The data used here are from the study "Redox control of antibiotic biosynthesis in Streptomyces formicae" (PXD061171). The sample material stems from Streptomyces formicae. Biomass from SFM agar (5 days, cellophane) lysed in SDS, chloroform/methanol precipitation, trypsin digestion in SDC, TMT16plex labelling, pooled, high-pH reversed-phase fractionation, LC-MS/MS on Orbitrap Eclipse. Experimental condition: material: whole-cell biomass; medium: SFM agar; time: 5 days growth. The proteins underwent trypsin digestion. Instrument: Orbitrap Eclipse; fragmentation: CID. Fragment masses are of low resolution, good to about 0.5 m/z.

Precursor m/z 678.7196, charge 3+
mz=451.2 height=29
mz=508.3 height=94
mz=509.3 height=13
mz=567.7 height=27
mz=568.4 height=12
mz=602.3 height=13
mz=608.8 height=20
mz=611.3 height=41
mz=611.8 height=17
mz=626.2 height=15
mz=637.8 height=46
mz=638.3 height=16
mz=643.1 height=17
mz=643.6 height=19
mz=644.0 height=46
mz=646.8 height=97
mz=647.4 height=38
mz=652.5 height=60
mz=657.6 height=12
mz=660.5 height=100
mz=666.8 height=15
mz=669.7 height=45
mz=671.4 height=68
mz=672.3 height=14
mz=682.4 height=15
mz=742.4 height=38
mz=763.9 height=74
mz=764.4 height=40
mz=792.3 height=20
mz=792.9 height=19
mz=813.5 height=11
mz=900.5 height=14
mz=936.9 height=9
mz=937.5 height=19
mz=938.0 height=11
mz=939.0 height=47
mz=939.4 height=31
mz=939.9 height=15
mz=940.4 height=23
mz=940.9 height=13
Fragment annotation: [(451.2, "y1"), (508.3, "y2"), (509.3, "y2 13C"), (567.7, "b8++"), (602.3, "b9-H2O++"), (611.3, "b9++"), (646.8, "b10++"), (671.4, "y3"), (682.4, "b11++"), (742.4, "y4"), (763.9, "b12++"), (792.9, "b13++"), (813.5, "y5"), (900.5, "y6")]
Top hit: (+304.21)-RETTAGTLSAAYGK(+304.21)
Estimated confidence: 0.99
Precursor mass error: -1.6 ppm | Share of listed intensity explained: 44% | Bonds covered: 6 of 13 | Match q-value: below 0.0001 | Organism: Streptomyces formicae | Order taken from the database: R1-L8